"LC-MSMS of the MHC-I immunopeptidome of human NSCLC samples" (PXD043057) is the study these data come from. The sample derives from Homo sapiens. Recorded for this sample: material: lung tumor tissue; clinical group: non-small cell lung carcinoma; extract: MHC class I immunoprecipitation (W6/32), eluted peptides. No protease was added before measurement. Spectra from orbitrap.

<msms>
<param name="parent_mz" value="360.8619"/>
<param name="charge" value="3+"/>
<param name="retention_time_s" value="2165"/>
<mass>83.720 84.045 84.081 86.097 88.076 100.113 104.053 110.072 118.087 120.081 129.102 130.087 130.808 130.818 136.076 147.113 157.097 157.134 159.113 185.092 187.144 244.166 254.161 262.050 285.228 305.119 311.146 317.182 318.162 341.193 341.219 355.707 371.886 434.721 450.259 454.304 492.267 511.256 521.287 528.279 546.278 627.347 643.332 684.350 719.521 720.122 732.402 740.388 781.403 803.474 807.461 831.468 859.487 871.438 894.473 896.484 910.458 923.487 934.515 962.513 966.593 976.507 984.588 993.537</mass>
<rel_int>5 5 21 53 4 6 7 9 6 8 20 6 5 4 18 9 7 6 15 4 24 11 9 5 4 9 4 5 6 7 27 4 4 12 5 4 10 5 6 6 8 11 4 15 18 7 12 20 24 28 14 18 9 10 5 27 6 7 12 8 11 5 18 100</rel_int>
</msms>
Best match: SPRPPGQRW (confidence 99%)
Monoisotopic mass: 1079.5625 Da; Backbone bonds with an ion: 5 of 8; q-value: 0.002; Protein match: Alpha-(1,3)-fucosyltransferase 4 (FUT4, P22083); Position in protein: 284-292; Organism: Homo sapiens; Order not shown by the fragments: G6-W9
Annotation: 993.537 = y8, 896.484 = y7, 740.388 = y6, 546.278 = y4, 157.097 = a2, 341.193 = b3, 976.507 = y8-NH3, 84.045 = immonium Q-NH3, 185.092 = b2, 643.332 = y5